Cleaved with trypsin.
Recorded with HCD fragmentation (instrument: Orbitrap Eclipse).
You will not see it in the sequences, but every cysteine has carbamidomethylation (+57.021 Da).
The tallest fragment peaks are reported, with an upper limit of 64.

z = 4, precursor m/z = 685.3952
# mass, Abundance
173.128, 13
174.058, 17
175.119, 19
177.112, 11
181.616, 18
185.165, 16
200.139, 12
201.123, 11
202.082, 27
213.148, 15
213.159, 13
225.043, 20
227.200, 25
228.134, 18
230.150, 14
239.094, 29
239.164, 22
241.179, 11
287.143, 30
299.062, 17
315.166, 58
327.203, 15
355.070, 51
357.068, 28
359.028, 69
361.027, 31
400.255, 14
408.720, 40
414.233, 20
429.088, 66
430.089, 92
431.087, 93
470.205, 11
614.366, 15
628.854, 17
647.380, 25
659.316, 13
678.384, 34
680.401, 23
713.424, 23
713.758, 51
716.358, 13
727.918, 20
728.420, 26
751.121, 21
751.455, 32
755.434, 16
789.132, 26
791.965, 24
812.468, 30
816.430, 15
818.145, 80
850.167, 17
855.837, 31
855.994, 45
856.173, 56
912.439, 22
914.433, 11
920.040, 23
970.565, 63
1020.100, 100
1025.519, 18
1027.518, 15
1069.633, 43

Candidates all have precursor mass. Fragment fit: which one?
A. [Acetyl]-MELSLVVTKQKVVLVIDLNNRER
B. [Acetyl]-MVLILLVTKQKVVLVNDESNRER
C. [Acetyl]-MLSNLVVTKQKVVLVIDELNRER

C, sequence [Acetyl]-MLSNLVVTKQKVVLVIDELNRER. Matched b and y ion counts: 4 for A, 4 for B and 22 for C.

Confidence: almost certain, 99%
Peaks accounted for: 173.13 (int LS-CO), 174.06 (b1), 175.12 (y1), 185.17 (int LV-CO), 200.14 (int NL-CO), 201.12 (int LS), 202.08 (int SN), 213.16 (int LV), 228.13 (int NL), 230.15 (int TK), 287.14 (b2), 315.17 (int LSN), 327.20 (int NLV), 408.72 (y6++), 414.23 (int SNLV), 470.21 (b4-H2O), 628.85 (y10++), 647.38 (y16+++), 678.38 (y11++), 680.40 (y17+++), 713.42 (y18+++), 713.76 (y18+++ isotope), 727.92 (y12++), 728.42 (y12++ isotope), 751.12 (y19+++), 751.46 (y19+++ isotope), 789.13 (y20+++), 791.97 (y13++), 812.47 (b21+++), 816.43 (y6), 818.15 (y21+++), 855.84 (y22+++), 855.99 (y14++), 856.17 (y22+++ isotope), 914.43 (y7-NH3), 920.04 (y15++), 970.57 (y16++), 1020.10 (y17++), 1027.52 (y8-NH3), 1069.63 (y18++)